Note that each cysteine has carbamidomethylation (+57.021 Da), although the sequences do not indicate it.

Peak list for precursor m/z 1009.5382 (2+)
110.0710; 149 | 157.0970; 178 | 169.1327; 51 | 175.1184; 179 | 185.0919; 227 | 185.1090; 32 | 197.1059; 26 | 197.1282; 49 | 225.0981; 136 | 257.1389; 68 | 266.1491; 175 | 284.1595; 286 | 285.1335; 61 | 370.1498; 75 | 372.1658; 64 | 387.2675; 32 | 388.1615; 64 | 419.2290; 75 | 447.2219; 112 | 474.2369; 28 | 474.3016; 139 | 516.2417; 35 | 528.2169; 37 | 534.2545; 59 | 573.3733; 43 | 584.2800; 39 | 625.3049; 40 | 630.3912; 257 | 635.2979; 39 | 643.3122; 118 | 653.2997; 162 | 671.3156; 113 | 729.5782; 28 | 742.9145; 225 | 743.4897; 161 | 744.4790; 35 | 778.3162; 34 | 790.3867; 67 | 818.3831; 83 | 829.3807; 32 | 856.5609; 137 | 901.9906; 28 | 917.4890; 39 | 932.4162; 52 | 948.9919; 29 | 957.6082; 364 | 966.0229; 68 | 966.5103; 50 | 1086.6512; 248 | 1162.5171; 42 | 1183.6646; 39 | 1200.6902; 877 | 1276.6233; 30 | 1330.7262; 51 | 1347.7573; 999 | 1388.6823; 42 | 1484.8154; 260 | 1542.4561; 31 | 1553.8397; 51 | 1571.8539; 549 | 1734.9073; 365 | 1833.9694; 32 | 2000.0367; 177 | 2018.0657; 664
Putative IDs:
1. SPVYSHFNETLLGVSVIR (0.99)
Mods: none | Elemental formula: C92H144N24O27 | Precursor mass error: -0.7 ppm | Backbone bonds with an ion: 15 of 17 | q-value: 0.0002 | Order taken from the database: V16-I17
Fragment matches: imm H = 110.0710 | a2 = 157.0970 | internal PV-CO = 169.1327 | y1 = 175.1184 | b2 = 185.0919 | internal PV = 197.1282 | internal SH = 225.0981 | internal HF-CO = 257.1389 | b3-H2O = 266.1491 | b3 = 284.1595 | internal HF = 285.1335 | internal YSH-H2O = 370.1498 | internal SHF = 372.1658 | y3 = 387.2675 | internal YSH = 388.1615 | a4 = 419.2290 | b4 = 447.2219 | y4 = 474.3016 | b5-H2O = 516.2417 | internal HFNE = 528.2169 | b5 = 534.2545 | y5 = 573.3733 | internal PVYSH = 584.2800 | y6 = 630.3912 | b6-H2O = 653.2997 | b6 = 671.3156 | y13²⁺ = 742.9145 | a7 = 790.3867 | b7 = 818.3831 | y8 = 856.5609 | y16²⁺ = 917.4890 | b8 = 932.4162 | y9 = 957.6082 | y17²⁺ = 966.0229 | y10 = 1086.6512 | b10 = 1162.5171 | y11-NH3 = 1183.6646 | y11 = 1200.6902 | y12-NH3 = 1330.7262 | y12 = 1347.7573 | b12 = 1388.6823 | y13 = 1484.8154 | y14-H2O = 1553.8397 | y14 = 1571.8539 | y15 = 1734.9073 | y16 = 1833.9694 | prec = 2018.0657

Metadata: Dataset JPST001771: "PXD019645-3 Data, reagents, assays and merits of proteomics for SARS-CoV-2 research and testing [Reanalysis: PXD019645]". Sample details: material: cells. Enzyme used for proteolysis: trypsin. MS used: Orbitrap Fusion Lumos.